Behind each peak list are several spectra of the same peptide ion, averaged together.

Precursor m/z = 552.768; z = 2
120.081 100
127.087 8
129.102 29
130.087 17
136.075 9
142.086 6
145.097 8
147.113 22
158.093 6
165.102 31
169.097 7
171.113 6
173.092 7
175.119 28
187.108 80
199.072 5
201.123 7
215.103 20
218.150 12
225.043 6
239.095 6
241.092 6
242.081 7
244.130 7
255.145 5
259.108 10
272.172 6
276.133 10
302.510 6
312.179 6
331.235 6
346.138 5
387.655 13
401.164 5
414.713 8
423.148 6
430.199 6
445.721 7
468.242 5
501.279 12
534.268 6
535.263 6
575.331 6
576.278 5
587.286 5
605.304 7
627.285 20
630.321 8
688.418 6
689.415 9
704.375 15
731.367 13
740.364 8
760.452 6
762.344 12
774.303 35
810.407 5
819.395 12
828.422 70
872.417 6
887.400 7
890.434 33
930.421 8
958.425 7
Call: DVADVHDIAK plus a sodium ion in place of a proton (+21.982 Da), site not determined
Certainty: 99%
Source protein: Flavodoxin 1 (fldA, P61949)
Position in protein: 29-38
Protein's organism: Escherichia coli
Assigned peaks:
129.102  y1-H2O
130.087  y1-NH3
147.113  y1
187.108  a2
201.123  y2-NH3
215.103  b2
218.150  y2
331.235  y3
387.655  b7++
401.164  b4
445.721  y8++
468.242  y4
587.286  y5-H2O
605.304  y5
704.375  y6
774.303  b7
819.395  y7
872.417  y8-H2O
890.434  y8
930.421  a9
958.425  b9

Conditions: The sample originates from Escherichia coli. Fragmented using HCD.